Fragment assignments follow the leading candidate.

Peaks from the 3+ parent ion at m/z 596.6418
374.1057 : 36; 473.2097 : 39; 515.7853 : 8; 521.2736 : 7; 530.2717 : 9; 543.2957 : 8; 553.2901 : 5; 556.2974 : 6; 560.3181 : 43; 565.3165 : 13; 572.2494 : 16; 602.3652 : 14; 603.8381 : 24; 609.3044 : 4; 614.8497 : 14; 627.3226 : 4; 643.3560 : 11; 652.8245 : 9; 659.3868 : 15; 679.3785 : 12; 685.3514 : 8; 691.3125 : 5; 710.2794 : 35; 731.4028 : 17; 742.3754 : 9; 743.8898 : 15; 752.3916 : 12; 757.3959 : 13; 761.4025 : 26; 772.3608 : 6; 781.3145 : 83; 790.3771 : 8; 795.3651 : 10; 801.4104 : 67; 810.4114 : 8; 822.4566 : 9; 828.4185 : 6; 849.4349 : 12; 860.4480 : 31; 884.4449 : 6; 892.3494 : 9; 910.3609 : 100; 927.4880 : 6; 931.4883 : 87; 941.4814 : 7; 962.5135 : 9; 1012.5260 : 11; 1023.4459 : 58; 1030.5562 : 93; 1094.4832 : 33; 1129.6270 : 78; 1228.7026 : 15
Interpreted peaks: 1030.56 y9 | 931.49 y8 | 1129.63 y10 | 801.41 y14^2 | 860.45 y7 | 731.40 y6 | 1228.70 y11 | 743.89 y13^2 | 602.37 y5 | 614.85 y11^2 | 565.32 y10^2 | 679.38 y12^2 | 515.79 y9^2
Sequences that fit: {"SVDEEVVVAEEGIREK": 0.99}
Calculated mass: 1786.8949 Da; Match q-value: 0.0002

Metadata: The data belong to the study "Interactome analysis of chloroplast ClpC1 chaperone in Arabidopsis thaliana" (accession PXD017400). The specimen is from Arabidopsis thaliana. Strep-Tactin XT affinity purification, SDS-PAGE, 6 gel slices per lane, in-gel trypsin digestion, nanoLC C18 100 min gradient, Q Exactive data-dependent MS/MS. The sample: material: rosette leaf, StrepTactin affinity eluate. The peptides come from proteins digested with trypsin. Acquired on Q Exactive.